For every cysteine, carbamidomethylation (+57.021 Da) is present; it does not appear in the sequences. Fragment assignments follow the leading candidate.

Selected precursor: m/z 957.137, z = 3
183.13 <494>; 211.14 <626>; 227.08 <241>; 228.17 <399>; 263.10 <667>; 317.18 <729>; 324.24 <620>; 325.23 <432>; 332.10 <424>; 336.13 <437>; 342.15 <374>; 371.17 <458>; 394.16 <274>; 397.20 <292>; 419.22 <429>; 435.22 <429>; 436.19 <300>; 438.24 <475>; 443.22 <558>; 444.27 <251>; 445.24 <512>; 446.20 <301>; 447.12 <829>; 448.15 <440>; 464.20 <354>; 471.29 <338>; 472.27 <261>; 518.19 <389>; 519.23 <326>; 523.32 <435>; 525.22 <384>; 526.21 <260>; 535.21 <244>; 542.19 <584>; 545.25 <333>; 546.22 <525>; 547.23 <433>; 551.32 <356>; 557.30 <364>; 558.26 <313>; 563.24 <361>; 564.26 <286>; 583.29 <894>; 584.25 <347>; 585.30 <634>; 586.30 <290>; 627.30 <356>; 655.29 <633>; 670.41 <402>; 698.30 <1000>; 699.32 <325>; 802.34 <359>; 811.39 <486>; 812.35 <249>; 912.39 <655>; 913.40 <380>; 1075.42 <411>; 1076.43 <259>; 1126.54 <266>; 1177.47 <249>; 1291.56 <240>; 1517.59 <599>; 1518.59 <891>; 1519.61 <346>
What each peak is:
y6	698.30
y5	583.29
y8	912.39
y13	1517.59
y7	811.39
b5	438.24
y9	1075.42
b3	228.17
y8+i	913.40
b6	551.32
y5+i	584.25
y6+i	699.32
y3	397.20
y4	526.21
y9+i	1076.43
y7+i	812.35
y11	1291.56
Sequences that fit: {"GGIPLLFPICGNLPEDTYTLDGESYK": "secure, 99%"}
Intensity explained: 27%
Bond coverage: 12 of 25
Protein's organism: Trichodesmium erythraeum

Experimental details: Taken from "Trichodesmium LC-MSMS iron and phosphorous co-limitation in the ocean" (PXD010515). The biological source of the sample is Trichodesmium erythraeum IMS101. Sample conditions: strain: IMS101. The digesting enzyme was trypsin. The instrument in this experiment was Orbitrap Fusion. Fragments were measured at unit resolution, so match them within 0.5 m/z.